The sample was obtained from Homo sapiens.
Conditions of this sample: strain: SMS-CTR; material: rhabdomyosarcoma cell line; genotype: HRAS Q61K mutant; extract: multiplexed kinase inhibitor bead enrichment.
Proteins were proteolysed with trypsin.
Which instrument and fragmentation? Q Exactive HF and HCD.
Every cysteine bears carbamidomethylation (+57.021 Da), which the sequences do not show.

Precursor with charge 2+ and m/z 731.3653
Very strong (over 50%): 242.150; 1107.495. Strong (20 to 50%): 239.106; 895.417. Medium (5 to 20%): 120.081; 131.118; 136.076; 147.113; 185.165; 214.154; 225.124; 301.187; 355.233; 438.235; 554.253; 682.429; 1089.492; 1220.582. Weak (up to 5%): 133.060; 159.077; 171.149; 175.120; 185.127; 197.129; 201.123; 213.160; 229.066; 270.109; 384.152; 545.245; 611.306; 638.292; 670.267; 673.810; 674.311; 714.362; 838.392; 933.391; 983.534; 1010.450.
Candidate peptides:
* LQIPDGPTSDSGFK | very strong, 99%
Mods: none
Chemical formula: C64H100N16O23
Taxon: Homo sapiens
Measured neutral mass: 1460.716 Da
Specificity: one end was not made by the enzyme
Ion assignments: 120.081: immonium F | 147.113: y1 | 214.154: a2 | 225.124: b2-NH3 | 242.150: b2 | 270.109: internal PDG | 355.233: b3 | 438.235: y4 | 545.245: y11-H2O^2+ | 554.253: y11^2+ | 838.392: y8 | 895.417: y9 | 1010.450: y10 | 1089.492: y11-H2O | 1107.495: y11 | 1220.582: y12